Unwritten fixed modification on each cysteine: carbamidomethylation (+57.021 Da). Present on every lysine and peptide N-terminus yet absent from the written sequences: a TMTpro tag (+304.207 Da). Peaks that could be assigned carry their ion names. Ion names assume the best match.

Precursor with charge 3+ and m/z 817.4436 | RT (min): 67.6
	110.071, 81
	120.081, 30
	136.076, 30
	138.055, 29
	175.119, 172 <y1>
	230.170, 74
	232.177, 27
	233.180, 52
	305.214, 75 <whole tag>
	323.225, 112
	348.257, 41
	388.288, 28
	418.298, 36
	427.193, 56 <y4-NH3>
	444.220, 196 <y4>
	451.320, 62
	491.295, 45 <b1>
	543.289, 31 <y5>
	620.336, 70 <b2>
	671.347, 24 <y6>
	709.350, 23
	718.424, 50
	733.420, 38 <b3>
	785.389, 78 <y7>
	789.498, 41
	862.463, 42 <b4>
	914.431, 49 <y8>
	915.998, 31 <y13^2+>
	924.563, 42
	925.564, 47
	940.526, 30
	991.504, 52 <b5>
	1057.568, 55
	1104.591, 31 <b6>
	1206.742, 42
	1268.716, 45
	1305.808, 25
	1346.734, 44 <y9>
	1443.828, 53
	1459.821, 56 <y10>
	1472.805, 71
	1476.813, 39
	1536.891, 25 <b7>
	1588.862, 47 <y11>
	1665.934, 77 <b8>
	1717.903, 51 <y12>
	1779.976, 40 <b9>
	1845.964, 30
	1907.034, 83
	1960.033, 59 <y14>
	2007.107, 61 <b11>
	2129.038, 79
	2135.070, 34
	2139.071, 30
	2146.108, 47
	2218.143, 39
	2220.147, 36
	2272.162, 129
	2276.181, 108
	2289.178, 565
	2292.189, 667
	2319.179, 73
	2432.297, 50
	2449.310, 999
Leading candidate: WEIEELKENQVPGDR - 99%
Molecular formula: C96[13C]14H174N24[15N]4O34
Mass error: -0.4 ppm
Matched intensity: 26%
Bond coverage: 12 of 14
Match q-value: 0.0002
From protein: Calmegin (Clgn, D3ZFS2)
Location: 95-109

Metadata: The sample comes from Rattus norvegicus. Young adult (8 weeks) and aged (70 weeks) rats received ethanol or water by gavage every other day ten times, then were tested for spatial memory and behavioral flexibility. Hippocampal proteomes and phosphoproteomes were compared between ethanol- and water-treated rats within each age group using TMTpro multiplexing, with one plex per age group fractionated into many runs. Conditions of this sample: material: hippocampus; time: aged (70 weeks old at start); tmt mix: ethanol gavage and water gavage rats; fraction: 21. The peptides result from digestion with trypsin. Run on Q Exactive HF.